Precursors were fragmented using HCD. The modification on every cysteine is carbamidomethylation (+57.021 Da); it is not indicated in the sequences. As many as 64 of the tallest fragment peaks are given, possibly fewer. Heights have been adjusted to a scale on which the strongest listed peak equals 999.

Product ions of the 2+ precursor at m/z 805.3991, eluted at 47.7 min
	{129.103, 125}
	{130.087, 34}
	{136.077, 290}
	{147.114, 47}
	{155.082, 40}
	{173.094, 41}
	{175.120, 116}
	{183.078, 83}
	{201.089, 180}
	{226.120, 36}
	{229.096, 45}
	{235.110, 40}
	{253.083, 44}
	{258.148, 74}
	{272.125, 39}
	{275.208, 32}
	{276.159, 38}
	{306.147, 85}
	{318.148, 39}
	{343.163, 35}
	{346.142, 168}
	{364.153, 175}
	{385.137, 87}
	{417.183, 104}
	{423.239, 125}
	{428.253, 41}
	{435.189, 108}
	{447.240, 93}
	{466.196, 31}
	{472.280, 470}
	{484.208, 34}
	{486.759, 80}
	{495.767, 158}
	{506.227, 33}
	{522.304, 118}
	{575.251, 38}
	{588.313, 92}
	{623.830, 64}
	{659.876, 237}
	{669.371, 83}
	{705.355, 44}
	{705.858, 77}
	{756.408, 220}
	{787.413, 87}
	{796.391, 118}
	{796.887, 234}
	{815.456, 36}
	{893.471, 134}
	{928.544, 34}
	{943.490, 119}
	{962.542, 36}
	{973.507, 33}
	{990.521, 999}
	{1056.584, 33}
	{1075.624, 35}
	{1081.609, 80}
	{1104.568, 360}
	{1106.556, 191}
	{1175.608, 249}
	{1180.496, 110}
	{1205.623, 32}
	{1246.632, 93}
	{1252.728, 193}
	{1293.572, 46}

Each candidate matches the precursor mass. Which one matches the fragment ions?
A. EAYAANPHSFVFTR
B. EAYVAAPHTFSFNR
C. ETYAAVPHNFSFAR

A, namely EAYAANPHSFVFTR. Matched b and y ions stand at 18 for A, 6 for B and 1 for C.

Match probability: 99%
Peaks accounted for: immonium Y 136.077 | a2 173.094 | y1 175.120 | b2-H2O 183.078 | b2 201.089 | internal AY 235.110 | internal AYA 306.147 | b3-H2O 346.142 | b3 364.153 | b4-H2O 417.183 | y3 423.239 | b4 435.189 | y7 2+ 447.240 | y8-H2O 2+ 486.759 | y8 2+ 495.767 | b5 506.227 | y4 522.304 | y10 2+ 588.313 | y11 2+ 623.830 | y5 669.371 | y12 2+ 705.355 | y6 756.408 | prec-H2O 2+ 796.391 | prec-NH3 2+ 796.887 | y7 893.471 | y8-NH3 973.507 | y8 990.521 | y9 1104.568 | y10 1175.608 | y11 1246.632